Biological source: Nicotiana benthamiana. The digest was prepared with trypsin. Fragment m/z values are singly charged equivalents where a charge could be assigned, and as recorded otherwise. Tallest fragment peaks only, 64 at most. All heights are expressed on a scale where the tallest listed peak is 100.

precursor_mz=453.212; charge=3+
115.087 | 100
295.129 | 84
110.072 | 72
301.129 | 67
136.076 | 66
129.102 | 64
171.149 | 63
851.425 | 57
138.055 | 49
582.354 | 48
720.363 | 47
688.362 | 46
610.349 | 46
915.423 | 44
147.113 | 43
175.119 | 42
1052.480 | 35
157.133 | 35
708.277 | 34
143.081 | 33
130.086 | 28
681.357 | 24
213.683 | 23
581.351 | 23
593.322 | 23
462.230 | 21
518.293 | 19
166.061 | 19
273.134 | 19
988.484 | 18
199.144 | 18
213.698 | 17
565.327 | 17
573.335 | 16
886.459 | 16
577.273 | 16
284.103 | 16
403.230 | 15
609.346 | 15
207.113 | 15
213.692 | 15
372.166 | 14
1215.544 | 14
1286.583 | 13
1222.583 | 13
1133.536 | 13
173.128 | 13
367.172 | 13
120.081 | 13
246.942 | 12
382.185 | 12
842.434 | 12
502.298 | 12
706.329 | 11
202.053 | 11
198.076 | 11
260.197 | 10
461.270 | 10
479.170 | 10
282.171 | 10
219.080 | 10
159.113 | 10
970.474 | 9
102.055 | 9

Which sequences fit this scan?
AAYHSM(ox)YGNSLK
Reliability: 98%

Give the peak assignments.
  110.072 imm. H
  115.087 a2
  129.102 y1-H2O
  130.086 y1-NH3
  136.076 imm. Y
  143.081 b2
  147.113 y1
  260.197 y2
  372.166 int. AYH
  461.270 y4
  518.293 y5
  681.357 y6
  851.425 y8-CH4SO
  915.423 y8
  988.484 y9-CH4SO
  1052.480 y9
  1215.544 y10
  1222.583 y11-CH4SO
  1286.583 y11